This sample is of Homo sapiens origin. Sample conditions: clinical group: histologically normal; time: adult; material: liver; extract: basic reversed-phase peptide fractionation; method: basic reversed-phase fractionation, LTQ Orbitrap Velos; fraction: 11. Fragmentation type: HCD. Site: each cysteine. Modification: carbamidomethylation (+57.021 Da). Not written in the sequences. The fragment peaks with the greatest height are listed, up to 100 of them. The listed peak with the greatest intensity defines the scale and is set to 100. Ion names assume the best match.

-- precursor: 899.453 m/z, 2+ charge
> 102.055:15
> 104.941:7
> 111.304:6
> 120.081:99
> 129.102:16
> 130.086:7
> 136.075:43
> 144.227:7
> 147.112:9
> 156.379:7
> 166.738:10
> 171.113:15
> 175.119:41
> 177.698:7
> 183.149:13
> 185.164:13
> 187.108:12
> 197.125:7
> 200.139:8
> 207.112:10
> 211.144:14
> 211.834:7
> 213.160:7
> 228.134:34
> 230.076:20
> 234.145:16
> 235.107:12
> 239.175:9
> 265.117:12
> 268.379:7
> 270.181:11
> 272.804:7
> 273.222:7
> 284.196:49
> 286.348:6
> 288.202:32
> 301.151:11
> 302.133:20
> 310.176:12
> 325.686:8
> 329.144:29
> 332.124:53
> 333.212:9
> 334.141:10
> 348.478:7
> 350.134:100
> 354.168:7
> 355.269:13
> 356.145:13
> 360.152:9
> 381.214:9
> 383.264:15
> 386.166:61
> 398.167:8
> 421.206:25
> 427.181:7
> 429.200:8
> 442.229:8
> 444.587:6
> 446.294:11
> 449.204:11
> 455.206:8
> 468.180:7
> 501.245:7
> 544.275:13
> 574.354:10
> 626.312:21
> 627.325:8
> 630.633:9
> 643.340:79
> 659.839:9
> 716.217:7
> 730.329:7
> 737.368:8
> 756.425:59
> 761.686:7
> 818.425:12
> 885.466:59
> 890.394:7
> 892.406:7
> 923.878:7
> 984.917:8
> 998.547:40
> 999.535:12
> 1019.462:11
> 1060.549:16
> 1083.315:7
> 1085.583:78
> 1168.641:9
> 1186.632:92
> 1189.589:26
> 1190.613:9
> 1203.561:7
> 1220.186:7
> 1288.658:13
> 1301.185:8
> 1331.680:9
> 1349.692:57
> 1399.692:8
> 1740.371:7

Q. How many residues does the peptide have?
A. The peptide has 15 residues.

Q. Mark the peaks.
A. 175.119 y1; 288.202 y2; 643.340 y5; 756.425 y6; 885.466 y7; 998.547 y8; 1085.583 y9; 1186.632 y10; 1349.692 y11; 235.107 b2; 350.134 b3; 449.204 b4; 626.312 y5-17; 1331.680 y11-18; 332.124 b3-18; 207.112 a2; 421.206 a4; 183.149 LP-28 internal; 211.144 LP internal; 265.117 YT internal; 302.133 SDV internal; 356.145 PEE internal; 102.055 imm E; 120.081 imm F; 136.075 imm Y

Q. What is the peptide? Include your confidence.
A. FSDVYTSLELPEEIR
Conf.: 0.90

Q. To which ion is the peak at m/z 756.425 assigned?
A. For m/z 756.425, the assignment is y6: the last 6 residues (LPEEIR), charge 1+.